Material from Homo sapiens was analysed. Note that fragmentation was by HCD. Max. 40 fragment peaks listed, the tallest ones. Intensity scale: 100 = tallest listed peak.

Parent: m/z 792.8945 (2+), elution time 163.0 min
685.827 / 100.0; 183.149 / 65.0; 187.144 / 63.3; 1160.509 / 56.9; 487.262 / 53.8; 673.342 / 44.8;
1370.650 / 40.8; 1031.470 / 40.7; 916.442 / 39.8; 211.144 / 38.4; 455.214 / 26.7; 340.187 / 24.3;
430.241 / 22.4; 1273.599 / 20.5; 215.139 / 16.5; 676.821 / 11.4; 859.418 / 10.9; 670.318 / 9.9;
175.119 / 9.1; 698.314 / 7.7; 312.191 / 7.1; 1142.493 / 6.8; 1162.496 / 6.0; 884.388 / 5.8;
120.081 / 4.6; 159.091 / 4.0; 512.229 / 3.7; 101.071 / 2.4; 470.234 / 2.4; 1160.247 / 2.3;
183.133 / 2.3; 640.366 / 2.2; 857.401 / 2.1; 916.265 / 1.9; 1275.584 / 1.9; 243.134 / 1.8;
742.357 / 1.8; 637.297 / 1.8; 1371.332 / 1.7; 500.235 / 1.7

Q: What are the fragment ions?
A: 159.091 [immonium W]; 175.119 [y1]; 183.149 [internal LP-28]; 187.144 [a2]; 211.144 [internal LP]; 215.139 [b2]; 243.134 [internal LE]; 312.191 [b3]; 340.187 [internal PLE]; 430.241 [y4]; 455.214 [internal PLED]; 470.234 [y5-17]; 487.262 [y5]; 637.297 [y11^2]; 673.342 [y6]; 676.821 [y12-18^2]; 685.827 [y12^2]; 698.314 [internal PLEDGW]; 859.418 [y7]; 916.442 [y8]; 1031.470 [y9]; 1142.493 [y10-18]; 1160.509 [y10]; 1273.599 [y11]; 1370.650 [y12]

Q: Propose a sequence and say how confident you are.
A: TLPLEDGWWGPGTR - firm, 99%

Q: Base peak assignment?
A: For m/z 685.827, the assignment is y12^2: the last 12 residues (PLEDGWWGPGTR), charge 2+.

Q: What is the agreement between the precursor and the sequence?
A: The calculated m/z comes out at 792.8939, for an error of +0.8 ppm.

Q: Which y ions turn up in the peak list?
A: y1, y4, y5, y6, y7, y8, y9, y10, y11 and y12.